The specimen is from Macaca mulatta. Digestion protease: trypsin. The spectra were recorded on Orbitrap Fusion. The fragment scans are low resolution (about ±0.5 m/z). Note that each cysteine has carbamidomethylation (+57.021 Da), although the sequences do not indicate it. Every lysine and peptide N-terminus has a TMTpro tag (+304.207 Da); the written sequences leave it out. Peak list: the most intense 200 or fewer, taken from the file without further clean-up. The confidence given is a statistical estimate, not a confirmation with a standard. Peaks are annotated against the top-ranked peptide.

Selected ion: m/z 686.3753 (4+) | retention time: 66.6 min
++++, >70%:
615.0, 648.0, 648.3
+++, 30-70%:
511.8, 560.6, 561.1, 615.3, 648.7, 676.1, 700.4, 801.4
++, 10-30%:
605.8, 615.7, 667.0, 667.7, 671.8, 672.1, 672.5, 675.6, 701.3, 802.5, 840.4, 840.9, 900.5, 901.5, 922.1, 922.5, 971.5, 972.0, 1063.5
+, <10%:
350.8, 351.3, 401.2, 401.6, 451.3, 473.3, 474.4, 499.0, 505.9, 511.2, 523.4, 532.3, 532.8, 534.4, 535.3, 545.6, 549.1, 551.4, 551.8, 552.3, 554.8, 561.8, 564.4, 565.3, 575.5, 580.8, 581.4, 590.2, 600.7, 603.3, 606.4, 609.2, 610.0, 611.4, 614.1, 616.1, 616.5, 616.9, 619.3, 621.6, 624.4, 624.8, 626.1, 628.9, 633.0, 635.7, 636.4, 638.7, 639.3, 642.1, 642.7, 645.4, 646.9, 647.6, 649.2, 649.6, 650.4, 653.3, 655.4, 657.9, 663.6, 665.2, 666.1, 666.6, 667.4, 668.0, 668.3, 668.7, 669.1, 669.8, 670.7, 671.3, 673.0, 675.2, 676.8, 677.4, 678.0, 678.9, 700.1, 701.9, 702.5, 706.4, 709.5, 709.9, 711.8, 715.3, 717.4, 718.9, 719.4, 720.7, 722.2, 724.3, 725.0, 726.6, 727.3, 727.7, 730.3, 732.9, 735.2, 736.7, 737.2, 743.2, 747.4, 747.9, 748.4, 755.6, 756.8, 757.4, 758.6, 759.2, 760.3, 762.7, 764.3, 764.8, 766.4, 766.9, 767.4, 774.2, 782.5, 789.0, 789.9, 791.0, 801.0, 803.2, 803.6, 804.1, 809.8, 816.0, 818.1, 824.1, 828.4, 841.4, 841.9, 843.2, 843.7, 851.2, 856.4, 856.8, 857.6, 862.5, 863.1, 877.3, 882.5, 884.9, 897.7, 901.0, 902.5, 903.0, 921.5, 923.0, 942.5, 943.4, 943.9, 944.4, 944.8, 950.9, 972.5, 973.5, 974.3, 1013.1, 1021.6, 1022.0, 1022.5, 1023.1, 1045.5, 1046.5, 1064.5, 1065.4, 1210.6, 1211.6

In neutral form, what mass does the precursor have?
2741.472 Da, which is the difference m/z − 1.00728 multiplied by 4.

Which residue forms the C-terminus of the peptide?
R, that is, arginine.

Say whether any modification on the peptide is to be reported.
No.

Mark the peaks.
- y5, 603.3
- y6 +P, 700.4
- y7 +T, 801.4
- y8 +V, 900.5
- y9 +Y, 1063.5
- y10 +F, 1210.6
- y10^2+, 605.8
- b9^2+, 840.9
- b9^3+, 561.1
- b10^2+ +Y, 922.5
- b10^3+, 615.0
- b11^2+ +V, 971.5
- b11^3+, 648.3
- b12^2+ +T, 1022.0
- y6 iso1, 701.3
- y7 iso1, 802.5
- y9 iso1, 1064.5

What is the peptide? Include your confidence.
HKGTQEQDFYVTPETVVR [very high]

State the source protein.
Serpin family A member 5 (SERPINA5, A0A5F8AF89), residues 318 to 335 (shared; other genes: 2).

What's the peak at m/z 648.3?
mz=648.3; ion=b11^3+; description=the first 11 residues (HKGTQEQDFYV), charge 3+

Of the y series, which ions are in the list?
y5, y6, y7, y8, y9 and y10.